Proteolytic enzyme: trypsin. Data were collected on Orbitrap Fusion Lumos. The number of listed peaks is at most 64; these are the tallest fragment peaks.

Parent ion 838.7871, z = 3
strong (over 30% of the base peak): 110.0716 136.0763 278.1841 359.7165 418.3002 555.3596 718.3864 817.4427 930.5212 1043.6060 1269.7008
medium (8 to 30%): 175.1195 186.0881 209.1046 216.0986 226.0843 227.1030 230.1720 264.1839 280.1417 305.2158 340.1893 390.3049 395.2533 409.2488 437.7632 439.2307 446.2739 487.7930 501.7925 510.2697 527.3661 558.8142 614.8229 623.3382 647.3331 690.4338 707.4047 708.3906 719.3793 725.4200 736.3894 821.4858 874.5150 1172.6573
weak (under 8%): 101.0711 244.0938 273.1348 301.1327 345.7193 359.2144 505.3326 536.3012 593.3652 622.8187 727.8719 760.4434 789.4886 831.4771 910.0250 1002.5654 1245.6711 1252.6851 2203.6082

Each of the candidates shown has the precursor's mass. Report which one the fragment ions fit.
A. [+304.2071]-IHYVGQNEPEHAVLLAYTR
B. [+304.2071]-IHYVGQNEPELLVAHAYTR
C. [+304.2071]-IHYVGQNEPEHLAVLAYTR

It is B, [+304.2071]-IHYVGQNEPELLVAHAYTR. Count of matched b and y ions: 19 for A, 22 for B and 19 for C.

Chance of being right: 0.99
What each peak is:
101.07	immonium Q
110.07	immonium H
136.08	immonium Y
175.12	y1
186.09	internal GQ
209.10	internal AH
216.10	internal NE-CO
226.08	internal NE-H2O
227.10	internal EP
244.09	internal NE
273.13	internal HY-CO
278.18	b2++
280.14	internal AHA
301.13	internal HY
305.22	whole tag
340.19	internal PEL
359.72	b3++
390.30	a1
409.25	b4++
418.30	b1
437.76	b5++
439.23	y3
501.79	b6++
510.27	y4
527.37	a2
555.36	b2
558.81	b7++
614.82	b8-NH3++
623.34	b8++
647.33	y5
690.43	a3
727.87	b10-NH3++
736.39	b10++
817.44	y7
874.52	b5
930.52	y8
1002.57	b6
1043.61	y9
1172.66	y10
1245.67	b8
1252.69	y11-NH3
1269.70	y11